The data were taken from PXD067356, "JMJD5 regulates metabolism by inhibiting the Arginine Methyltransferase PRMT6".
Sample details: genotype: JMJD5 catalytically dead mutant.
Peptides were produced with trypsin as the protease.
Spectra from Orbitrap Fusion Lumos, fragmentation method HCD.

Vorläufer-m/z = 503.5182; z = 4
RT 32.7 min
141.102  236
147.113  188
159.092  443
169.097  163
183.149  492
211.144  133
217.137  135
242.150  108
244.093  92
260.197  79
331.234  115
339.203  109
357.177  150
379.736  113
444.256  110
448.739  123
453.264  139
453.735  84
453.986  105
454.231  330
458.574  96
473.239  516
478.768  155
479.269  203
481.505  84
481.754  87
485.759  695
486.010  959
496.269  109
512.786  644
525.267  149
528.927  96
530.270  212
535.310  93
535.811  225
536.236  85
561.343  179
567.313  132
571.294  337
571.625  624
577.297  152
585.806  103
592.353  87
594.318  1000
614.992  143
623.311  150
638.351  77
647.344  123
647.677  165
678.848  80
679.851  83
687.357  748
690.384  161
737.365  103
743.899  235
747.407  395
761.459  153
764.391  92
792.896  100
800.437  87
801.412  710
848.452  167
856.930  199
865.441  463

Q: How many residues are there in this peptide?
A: 16 residues long.

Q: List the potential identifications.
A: APIQDIWYHEDRIRAK
Posterior probability: 99%

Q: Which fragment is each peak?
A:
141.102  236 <a2+>
147.113  188 <y1+>
159.092  443 <imm. W>
169.097  163 <b2+>
183.149  492 <internal PI-CO>
211.144  133 <internal PI>
217.137  135 <unknown>
242.150  108 <internal IQ>
244.093  92 <internal QD>
260.197  79 <unknown>
331.234  115 <unknown>
339.203  109 <internal PIQ>
357.177  150 <internal IQD>
379.736  113 <y6++>
444.256  110 <y7++>
448.739  123 <unknown>
453.264  139 <unknown>
453.735  84 <unknown>
453.986  105 <unknown>
454.231  330 <internal PIQD>
458.574  96 <y10+++>
473.239  516 <unknown>
478.768  155 <unknown>
479.269  203 <unknown>
481.505  84 <unknown>
481.754  87 <unknown>
485.759  695 <y15++++>
486.010  959 <y15++++ isotope>
496.269  109 <y11+++>
512.786  644 <y8++>
525.267  149 <b5+>
528.927  96 <unknown>
530.270  212 <unknown>
535.310  93 <unknown>
535.811  225 <unknown>
536.236  85 <unknown>
561.343  179 <unknown>
567.313  132 <internal PIQDI>
571.294  337 <unknown>
571.625  624 <unknown>
577.297  152 <y13+++>
585.806  103 <y9-NH3++>
592.353  87 <unknown>
594.318  1000 <y9++>
614.992  143 <y14+++>
623.311  150 <unknown>
638.351  77 <b6+>
647.344  123 <y15+++>
647.677  165 <y15+++ isotope>
678.848  80 <y10-NH3++>
679.851  83 <unknown>
687.357  748 <y10++>
690.384  161 <unknown>
737.365  103 <unknown>
743.899  235 <y11++>
747.407  395 <unknown>
761.459  153 <unknown>
764.391  92 <unknown>
792.896  100 <y12-NH3++>
800.437  87 <unknown>
801.412  710 <y12++>
848.452  167 <unknown>
856.930  199 <y13-NH3++>
865.441  463 <y13++>